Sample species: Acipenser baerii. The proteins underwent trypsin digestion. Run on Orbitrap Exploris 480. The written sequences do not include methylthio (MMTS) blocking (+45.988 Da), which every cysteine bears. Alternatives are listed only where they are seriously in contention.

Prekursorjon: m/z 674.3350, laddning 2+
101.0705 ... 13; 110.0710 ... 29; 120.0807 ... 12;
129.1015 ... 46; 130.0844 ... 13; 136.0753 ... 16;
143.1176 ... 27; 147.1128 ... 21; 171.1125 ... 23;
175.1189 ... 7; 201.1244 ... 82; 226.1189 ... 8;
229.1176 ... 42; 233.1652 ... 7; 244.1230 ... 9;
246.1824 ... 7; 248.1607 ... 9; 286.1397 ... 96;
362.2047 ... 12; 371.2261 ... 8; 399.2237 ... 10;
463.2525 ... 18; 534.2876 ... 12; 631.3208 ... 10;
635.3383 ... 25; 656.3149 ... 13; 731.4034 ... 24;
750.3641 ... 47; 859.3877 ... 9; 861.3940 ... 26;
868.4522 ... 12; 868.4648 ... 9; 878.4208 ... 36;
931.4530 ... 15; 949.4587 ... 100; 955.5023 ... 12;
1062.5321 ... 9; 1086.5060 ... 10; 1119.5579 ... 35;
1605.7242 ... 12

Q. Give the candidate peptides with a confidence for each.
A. DLGLAQDTATNTK, high, 90%

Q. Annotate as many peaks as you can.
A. y1 at 147.1128, y2 at 248.1607, y3 at 362.2047, y4 at 463.2525, y5 at 534.2876, y6 at 635.3383, y7 at 750.3641, y8 at 878.4208, y9 at 949.4587, y10 at 1062.5321, y11 at 1119.5579, b2 at 229.1176, b3 at 286.1397, b4 at 399.2237, y1-H2O at 129.1015, y1-NH3 at 130.0844, y8-NH3 at 861.3940, y9-H2O at 931.4530, a2 at 201.1244, a4 at 371.2261, int(LG-CO) at 143.1176, int(LG) at 171.1125, Q immonium at 101.0705

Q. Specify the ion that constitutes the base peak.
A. At m/z 949.4587: y9, corresponding to the last 9 residues (AQDTATNTK), charge 1+.

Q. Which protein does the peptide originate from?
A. 3-hydroxyisobutyrate dehydrogenase, mitochondrial (EOD39_13555, A0A444UID7, Acipenser ruthenus), residues 317 to 329 (other genes whose proteins hold it: 2).

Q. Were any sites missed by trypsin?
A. Zero.

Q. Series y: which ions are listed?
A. y1, y2, y3, y4, y5, y6, y7, y8, y9, y10 and y11.